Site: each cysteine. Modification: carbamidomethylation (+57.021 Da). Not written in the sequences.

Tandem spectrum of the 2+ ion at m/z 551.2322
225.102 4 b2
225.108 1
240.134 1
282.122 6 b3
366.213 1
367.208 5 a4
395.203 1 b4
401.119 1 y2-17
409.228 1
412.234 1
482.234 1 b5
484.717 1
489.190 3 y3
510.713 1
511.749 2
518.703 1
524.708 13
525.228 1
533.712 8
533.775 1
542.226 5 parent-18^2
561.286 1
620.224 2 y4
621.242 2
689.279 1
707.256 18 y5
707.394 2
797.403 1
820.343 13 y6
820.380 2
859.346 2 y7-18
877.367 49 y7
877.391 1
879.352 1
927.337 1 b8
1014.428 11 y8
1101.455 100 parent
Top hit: SHGLSMAY(ph)R
Match confidence: 99%
Not ruled out: none
Monoisotopic mass: 1100.4474 Da
Precursor error: +2.2 ppm
Share of listed intensity explained: 82%
Protein match: Integrator complex subunit 6 (INTS6, Q9UL03)
Residues: 490-498
Organism: Homo sapiens
Precursor neutral mass: 1100.450 Da
Order not shown by the fragments: A7-Y8

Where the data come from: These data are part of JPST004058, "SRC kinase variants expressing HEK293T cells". Derived from Homo sapiens. Conditions of this sample: strain: HEK293T; material: cell lysate; extract: TiO2 phosphopeptide enrichment. The peptides come from proteins digested with trypsin.